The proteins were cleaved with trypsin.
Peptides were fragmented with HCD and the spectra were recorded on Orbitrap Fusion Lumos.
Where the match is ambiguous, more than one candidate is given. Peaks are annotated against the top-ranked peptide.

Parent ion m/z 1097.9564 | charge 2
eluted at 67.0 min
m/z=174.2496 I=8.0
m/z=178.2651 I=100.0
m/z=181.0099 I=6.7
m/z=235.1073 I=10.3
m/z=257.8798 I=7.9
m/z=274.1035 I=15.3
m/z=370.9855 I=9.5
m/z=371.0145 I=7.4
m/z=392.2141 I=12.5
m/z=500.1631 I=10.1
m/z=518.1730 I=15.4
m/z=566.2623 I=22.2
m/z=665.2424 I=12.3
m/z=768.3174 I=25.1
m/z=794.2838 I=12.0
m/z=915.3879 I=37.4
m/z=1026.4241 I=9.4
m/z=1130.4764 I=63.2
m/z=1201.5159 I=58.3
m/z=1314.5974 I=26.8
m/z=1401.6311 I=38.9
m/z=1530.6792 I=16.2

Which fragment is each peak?
392.2141  y4
566.2623  y5 +C[Propionamide]
768.3174  y7 +SD
915.3879  y8 +F
1130.4764  y10 +SQ
1201.5159  y11 +A
1314.5974  y12 +L
1401.6311  y13 +S
1530.6792  y14 +E
274.1035  b3 +SGE
518.1730  b5 +ED
665.2424  b6 +F
794.2838  b7 +E
1026.4241  y9-NH3
500.1631  b5-H2O
235.1073  internal-FS

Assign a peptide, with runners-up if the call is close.
SGEEDFESLASQFSDC[Propionamide]SSAK [90%]

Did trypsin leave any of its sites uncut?
No missed cleavages.

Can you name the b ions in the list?
b3, b5, b6 and b7.

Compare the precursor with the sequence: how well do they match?
Computed m/z 1097.9577, giving -1.2 ppm error.

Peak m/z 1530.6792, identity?
m/z 1530.6792 is y14: the last 14 residues (ESLASQFSDCSSAK), charge 1+.